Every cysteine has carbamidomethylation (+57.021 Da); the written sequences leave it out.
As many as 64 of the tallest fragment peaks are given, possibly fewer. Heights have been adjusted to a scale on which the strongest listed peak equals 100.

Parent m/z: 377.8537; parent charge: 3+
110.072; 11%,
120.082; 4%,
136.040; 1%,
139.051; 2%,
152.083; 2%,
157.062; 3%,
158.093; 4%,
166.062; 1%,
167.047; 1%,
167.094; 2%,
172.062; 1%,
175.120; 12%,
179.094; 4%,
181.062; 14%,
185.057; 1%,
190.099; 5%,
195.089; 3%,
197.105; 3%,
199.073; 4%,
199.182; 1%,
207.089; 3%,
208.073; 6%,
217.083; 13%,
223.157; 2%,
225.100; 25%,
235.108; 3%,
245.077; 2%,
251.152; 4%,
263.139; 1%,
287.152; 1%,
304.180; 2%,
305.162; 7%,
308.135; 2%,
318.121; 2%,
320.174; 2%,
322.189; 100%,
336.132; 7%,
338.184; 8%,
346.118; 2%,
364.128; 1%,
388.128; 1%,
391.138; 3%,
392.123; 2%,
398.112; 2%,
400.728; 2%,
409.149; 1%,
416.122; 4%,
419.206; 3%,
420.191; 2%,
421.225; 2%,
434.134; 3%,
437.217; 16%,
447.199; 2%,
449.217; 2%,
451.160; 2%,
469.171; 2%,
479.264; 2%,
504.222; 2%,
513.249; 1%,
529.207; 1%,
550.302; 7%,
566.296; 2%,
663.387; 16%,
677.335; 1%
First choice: N(deam)ESHLIDFR
Estimated probability: 0.99
Modifications: deamidation on N1
Mass error: +3.2 ppm
Bonds covered: 7 of 8
Source protein: Glutathione hydrolase 7 (GGT7, Q9UJ14)
Protein positions: 198-206
Species: Homo sapiens
Order not shown by the fragments: N1-E2
Ions assigned:
| m/z | ion |
|---|---|
| 110.072 | imm H |
| 120.082 | imm F |
| 158.093 | y1-NH3 |
| 175.120 | y1 |
| 197.105 | int(SH-CO) |
| 207.089 | int(SH-H2O) |
| 217.083 | a2 |
| 223.157 | int(HL-CO) |
| 225.100 | int(SH) |
| 245.077 | b2 |
| 251.152 | int(HL) |
| 304.180 | y2-H2O |
| 305.162 | y2-NH3 |
| 320.174 | int(SHL-H2O) |
| 322.189 | y2 |
| 338.184 | int(SHL) |
| 400.728 | y6++ |
| 419.206 | y3-H2O |
| 420.191 | y3-NH3 |
| 437.217 | y3 |
| 451.160 | b4-H2O |
| 469.171 | b4 |
| 479.264 | int(HLID) |
| 550.302 | y4 |
| 663.387 | y5 |
| 677.335 | b6-H2O |

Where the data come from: The sample analysed here came from Homo sapiens. Enzymatic digestion was performed using trypsin. The peptide ions were fragmented by HCD.